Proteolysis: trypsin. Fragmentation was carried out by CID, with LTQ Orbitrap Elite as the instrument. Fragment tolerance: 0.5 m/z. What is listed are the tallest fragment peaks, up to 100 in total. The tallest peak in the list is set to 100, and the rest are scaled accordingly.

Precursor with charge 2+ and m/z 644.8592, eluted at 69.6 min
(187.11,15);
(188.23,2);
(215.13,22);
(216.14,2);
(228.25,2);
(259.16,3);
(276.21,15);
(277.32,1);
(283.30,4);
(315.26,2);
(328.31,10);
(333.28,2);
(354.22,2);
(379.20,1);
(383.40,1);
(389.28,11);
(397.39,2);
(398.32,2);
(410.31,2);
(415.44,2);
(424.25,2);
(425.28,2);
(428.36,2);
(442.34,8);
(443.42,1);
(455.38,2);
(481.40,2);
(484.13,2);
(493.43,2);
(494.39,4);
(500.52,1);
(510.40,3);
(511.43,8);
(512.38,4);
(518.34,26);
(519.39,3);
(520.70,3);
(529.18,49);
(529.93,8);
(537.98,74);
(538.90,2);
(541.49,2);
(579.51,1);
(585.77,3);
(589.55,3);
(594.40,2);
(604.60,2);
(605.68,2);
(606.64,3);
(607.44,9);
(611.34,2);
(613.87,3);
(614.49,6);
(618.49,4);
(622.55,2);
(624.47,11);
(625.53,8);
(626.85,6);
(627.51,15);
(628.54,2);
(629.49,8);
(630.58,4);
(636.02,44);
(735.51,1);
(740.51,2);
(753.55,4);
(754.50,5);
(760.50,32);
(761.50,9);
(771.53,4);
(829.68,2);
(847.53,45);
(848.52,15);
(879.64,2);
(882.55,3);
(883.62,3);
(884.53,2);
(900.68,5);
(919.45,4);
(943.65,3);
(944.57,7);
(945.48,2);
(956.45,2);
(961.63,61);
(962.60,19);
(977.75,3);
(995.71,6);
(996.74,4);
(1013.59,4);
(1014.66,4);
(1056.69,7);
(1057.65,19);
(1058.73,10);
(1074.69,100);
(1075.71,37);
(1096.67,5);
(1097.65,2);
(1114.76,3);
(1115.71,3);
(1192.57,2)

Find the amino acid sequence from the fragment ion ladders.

A precursor at m/z 644.8592 with charge 2+ means a neutral mass of 1287.704 Da.

With water plus a proton (19.018) as the starting point, the y ladder from the C-terminus reads:
y2 276.21: +257.19 = possibly A + W, or E + K/Q, or R + T (order not shown)
y3 389.28: +113.07 = L/I
y4 518.34: +129.06 = E
y6 760.50: +242.16 = possibly E + L/I, or K/Q + N (order not shown)
y7 847.53: +87.03 = S
y8 961.63: +114.10 = N
y9 1074.69: +113.06 = L/I
The last y ion falls 214.02 short of MH+, which corresponds to possibly D + V, or L/I + T (order not shown)

For the b series, read from the N-terminus and start from a proton (1.007):
b2 215.13: +214.12 = possibly D + V, or L/I + T (order not shown)
b3 328.31: +113.18 = L/I
b4 442.34: +114.03 = N
b 771.53: +329.19 = residues not identified by this step
b 900.68: +129.15 = E
b 1013.59: +112.91 = L/I
b 1114.76: +101.17 = T
What is left from the last b ion to MH+ less water: 155.94 = R

That gives [214.12 Da]LNS[242.16 Da]ELTR; these steps do not settle the rest. Any L could be I.

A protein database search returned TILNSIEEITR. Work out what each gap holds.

- TI: calculated 214.132, observed 214.12
- IE: calculated 242.127, observed 242.16
Total: 1287.703 Da calculated, 1287.704 Da from the precursor.

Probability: 0.99
Identified fragments: 1074.69 (y9), 537.98 (y9(2+)), 961.63 (y8), 529.18 (b5 or y9-H2O(2+)), 847.53 (y7), 636.02 (prec-H2O(2+)), 1075.71 (y9 isotope), 760.50 (y6), 518.34 (y4), 215.13 (b2), 1057.65 (y9-NH3), 962.60 (y8 isotope), 276.21 (y2), 187.11 (a2), 848.52 (y7 isotope), 624.47 (b6-H2O), 389.28 (y3), 1058.73 (y9-NH3 isotope), 328.31 (b3), 761.50 (y6 isotope), 442.34 (b4), 511.43 (b5-H2O), 944.57 (y8-NH3), 1056.69 (y9-H2O), 614.49 (a6), 754.50 (b7-NH3), 900.68 (b8), 1096.67 (b10-H2O), 1013.59 (b9), 753.55 (b7-H2O), 771.53 (b7), 943.65 (y8-H2O), 1114.76 (b10), 519.39 (y4 isotope), 1115.71 (b10 isotope), 882.55 (b8-H2O), 259.16 (y2-NH3), 945.48 (y8-NH3 isotope), 425.28 (b4-NH3), 443.42 (b4 isotope)